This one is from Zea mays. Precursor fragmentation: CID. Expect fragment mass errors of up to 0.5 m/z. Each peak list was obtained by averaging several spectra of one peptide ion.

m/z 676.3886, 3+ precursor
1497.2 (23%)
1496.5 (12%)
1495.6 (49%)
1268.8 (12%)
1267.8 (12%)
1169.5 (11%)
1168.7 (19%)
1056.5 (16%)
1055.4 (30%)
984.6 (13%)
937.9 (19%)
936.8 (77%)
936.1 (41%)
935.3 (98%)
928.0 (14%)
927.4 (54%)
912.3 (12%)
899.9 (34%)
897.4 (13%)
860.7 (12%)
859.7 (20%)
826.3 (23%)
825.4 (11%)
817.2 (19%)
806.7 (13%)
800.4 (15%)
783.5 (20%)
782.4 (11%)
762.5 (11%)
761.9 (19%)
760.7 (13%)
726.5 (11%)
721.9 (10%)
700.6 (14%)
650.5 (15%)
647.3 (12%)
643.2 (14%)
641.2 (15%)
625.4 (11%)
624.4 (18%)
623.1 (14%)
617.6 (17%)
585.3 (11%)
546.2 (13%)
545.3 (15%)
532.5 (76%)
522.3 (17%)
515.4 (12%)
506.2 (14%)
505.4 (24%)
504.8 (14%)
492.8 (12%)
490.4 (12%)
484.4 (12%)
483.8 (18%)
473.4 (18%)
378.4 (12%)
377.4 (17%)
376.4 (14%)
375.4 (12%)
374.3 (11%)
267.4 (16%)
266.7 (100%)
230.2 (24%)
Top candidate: [TMT6plex]-FQFMNSALVLDK[TMT6plex]R - firm
Matched intensity: 37%
Ions assigned:
266.7	y2++
532.5	y2
927.4	b12++
505.4	b2
826.3	y12++
859.7	y5
783.5	b4
1168.7	b8
817.2	y12-H2O++
624.4	a3
483.8	b6-H2O++
522.3	y7++
377.4	b1
623.1	y9++
760.7	y4
984.6	b6
1267.8	b9
860.7	y5 isotope
492.8	b6++
1169.5	b8 isotope